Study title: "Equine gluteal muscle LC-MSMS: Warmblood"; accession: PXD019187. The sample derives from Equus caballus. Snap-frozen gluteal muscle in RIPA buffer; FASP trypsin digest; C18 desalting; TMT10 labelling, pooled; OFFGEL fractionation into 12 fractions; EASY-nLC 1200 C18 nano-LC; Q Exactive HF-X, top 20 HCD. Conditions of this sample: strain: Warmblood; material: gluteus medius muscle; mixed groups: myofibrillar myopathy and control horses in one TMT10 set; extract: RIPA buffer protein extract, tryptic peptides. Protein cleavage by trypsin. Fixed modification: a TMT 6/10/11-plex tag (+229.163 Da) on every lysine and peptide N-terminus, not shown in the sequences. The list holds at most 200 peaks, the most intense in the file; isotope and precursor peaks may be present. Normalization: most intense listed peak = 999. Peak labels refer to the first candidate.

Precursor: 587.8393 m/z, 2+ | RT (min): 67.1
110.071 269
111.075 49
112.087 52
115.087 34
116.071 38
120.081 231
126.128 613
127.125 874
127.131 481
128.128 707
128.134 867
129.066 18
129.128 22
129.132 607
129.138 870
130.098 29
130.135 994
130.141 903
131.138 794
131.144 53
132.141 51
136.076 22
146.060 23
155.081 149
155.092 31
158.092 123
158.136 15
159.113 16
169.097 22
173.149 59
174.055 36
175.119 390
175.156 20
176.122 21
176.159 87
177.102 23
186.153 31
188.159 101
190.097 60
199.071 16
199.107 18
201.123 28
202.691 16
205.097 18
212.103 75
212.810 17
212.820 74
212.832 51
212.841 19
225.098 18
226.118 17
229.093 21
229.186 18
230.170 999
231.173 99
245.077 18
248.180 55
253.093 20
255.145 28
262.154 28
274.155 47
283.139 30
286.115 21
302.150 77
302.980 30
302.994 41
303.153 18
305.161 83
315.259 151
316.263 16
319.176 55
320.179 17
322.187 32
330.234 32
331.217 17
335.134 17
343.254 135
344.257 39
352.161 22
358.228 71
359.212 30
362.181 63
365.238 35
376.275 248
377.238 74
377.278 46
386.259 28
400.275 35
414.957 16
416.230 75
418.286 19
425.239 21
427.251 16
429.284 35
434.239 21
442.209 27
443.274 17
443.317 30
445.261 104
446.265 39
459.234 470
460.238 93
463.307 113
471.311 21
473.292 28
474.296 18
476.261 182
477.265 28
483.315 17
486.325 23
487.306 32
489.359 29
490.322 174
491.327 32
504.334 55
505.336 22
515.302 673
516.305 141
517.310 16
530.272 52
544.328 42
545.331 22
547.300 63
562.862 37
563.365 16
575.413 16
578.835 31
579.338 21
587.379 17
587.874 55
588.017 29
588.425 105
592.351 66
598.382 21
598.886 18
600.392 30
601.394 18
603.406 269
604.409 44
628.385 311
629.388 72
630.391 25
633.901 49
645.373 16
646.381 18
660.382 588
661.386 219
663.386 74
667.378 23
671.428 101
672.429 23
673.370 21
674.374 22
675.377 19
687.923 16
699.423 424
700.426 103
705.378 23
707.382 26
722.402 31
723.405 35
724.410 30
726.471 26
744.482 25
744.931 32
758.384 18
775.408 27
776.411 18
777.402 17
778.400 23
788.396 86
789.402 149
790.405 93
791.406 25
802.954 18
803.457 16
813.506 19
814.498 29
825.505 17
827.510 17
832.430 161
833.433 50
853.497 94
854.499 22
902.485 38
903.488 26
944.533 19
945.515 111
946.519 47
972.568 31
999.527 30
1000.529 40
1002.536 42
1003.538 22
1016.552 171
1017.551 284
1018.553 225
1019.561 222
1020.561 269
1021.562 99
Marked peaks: 175.119 is y1, 322.187 is y2, 476.261 is y4, 547.300 is y5, 274.155 is y5^2, 660.382 is y6, 775.408 is y7, 832.430 is y8, 343.254 is b1, 400.275 is b2, 515.302 is b3, 628.385 is b4, 699.423 is b5, 853.497 is b7, 158.092 is y1-NH3, 305.161 is y2-NH3, 362.181 is y3-NH3, 459.234 is y4-NH3, 530.272 is y5-NH3, 758.384 is y7-NH3, 315.259 is a1, 487.306 is a3, 600.392 is a4, 671.428 is a5, 825.505 is a7, 578.835 is precursor-H2O^2, 155.081 is int. PG, 169.097 is int. AP, 177.102 is int. GF-CO, 205.097 is int. GF, 226.118 is int. APG, 302.150 is int. PGF, 112.087 is imm(R-NH3), 120.081 is imm(F), 230.170 is cleaved tag, 126.128 is reporter, 127.125 is reporter, 127.131 is reporter, 128.128 is reporter, 128.134 is reporter, 129.128 is reporter, 129.132 is reporter, 129.138 is reporter, 130.135 is reporter, 130.141 is reporter, 131.138 is reporter, 131.144 is reporter, 132.141 is reporter 13C, 176.122 is y1 13C, 231.173 is cleaved tag 13C, 303.153 is int. PGF 13C, 316.263 is a1 13C, 344.257 is b1 13C, 460.238 is y4-NH3 13C, 477.265 is y4 13C, 516.305 is b3 13C, 517.310 is b3 13C2, 579.338 is precursor-H2O^2 13C, 601.394 is a4 13C, 629.388 is b4 13C, 630.391 is b4 13C2, 661.386 is y6 13C, 672.429 is a5 13C, 700.426 is b5 13C, 776.411 is y7 13C, 833.433 is y8 13C, 854.499 is b7 13C
Peptide candidates:
1. LGDLAPGFR [0.99]
Modified residues: only the fixed ones; Monoisotopic mass: 1173.6709 Da; Precursor error: -5.8 ppm; Matched intensity: 69%; Backbone bonds with an ion: 7 of 8; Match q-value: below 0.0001; From protein: Perilipin-4 (PLIN4, A0A3Q2LFC7); Organism: Equus caballus; Precursor neutral mass: 1173.664 Da; Residues whose order the peaks leave open: P6-G7